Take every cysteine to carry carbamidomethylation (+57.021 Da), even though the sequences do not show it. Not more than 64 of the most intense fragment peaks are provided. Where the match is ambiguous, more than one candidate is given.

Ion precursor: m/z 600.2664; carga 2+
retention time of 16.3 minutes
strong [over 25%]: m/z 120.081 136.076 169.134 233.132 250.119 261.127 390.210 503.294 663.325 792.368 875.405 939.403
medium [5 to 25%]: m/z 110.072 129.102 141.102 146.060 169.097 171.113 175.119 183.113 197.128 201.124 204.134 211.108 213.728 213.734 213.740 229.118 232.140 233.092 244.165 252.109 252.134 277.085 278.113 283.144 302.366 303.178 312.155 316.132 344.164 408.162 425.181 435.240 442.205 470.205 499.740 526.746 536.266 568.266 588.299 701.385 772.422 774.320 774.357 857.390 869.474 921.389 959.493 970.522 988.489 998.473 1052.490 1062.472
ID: M(ox)LM(ox)ECLSAGR
Confidence: very high
PTMs: oxidation on M1 and oxidation on M3 | Formula: C46H82N14O17S3 | Theoretical neutral mass: 1198.5145 Da | Precursor error: +3.2 ppm | Matched intensity: 53% | Bonds covered: 9 of 9 | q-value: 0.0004
Peak labels: 233.132 is a2 | 792.368 is y7 | 875.405 is y8-64 | 939.403 is y8 | 390.210 is y4 | 663.325 is y6 | 503.294 is y5 | 261.127 is b2 | 344.164 is b3-64 | 201.124 is int LS | 921.389 is y8-18 | 303.178 is y3 | 408.162 is b3 | 232.140 is y2 | 568.266 is precursor-64^2 | 774.357 is y7-18 | 175.119 is y1 | 470.205 is y8^2 | 197.128 is b2-64 | 277.085 is int M(ox)E | 1052.490 is y9 | 526.746 is y9^2 | 988.489 is y9-64 | 183.113 is int LS-18

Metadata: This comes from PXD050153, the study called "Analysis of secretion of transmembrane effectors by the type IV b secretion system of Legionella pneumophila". Taxon: Legionella pneumophila. Digestion of the proteins employed trypsin. The fragmentation method was HCD, and the measurements were made on Q Exactive.